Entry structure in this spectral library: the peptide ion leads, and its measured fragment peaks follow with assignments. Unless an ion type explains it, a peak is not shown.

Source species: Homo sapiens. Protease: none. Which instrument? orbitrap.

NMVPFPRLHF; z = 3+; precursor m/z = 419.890
120.081	30	immonium F
218.097	10	a2
229.065	3	b2-17
246.091	3	b2
303.146	5	y2
504.305	7	internal PRLH
652.359	8	y5-17
669.385	100	y5
748.424	5	internal PFPRLH
816.454	35	y6
913.510	36	y7
P(correct): 99%

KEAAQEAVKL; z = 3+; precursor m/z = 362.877
132.102	81	y1
240.135	36	b2-18
243.171	21	y2-17
258.146	24	b2
260.198	100	y2
311.173	18	b3-18
329.183	60	b3
359.267	20	y3
383.192	11	b4-17
400.220	55	b4
430.305	31	y4
528.279	13	b5
541.339	13	y5-18
559.347	11	y5
P(correct): 99%